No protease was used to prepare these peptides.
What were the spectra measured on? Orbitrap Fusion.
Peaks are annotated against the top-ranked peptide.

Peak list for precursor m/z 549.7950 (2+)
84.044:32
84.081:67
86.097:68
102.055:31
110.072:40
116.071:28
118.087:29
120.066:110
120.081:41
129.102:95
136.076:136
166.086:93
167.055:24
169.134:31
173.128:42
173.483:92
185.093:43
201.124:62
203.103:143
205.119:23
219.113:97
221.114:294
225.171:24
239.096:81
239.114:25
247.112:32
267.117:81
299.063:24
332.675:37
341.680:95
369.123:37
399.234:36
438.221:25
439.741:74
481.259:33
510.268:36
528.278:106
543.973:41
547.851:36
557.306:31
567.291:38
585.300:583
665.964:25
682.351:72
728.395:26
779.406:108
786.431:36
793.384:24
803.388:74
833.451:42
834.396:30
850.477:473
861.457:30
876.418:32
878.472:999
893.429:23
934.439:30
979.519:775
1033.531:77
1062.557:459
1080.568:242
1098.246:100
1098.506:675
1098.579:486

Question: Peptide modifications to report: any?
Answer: Nope.

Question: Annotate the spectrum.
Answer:
120.066: y1+ +T
221.114: y2+ +T
399.234: b3+ +RLE
528.278: b4+ +E
585.300: b5+ +G
682.351: b6+ +P
341.680: b6++
779.406: b7+ +P
878.472: b8+ +V
439.741: b8++
979.519: b9+ +T
102.055: y1-H2O+
203.103: y2-H2O+
510.268: b4-H2O+
567.291: b5-H2O+
332.675: b6-H2O++
481.259: b9-H2O++
557.306: a5+
850.477: a8+
1098.579: p+
173.128: internal-VT-CO
201.124: internal-VT
84.044: imm E-H2O
86.097: imm L/I

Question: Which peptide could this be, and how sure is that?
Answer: RLEEGPPVTT
Estimated confidence: firm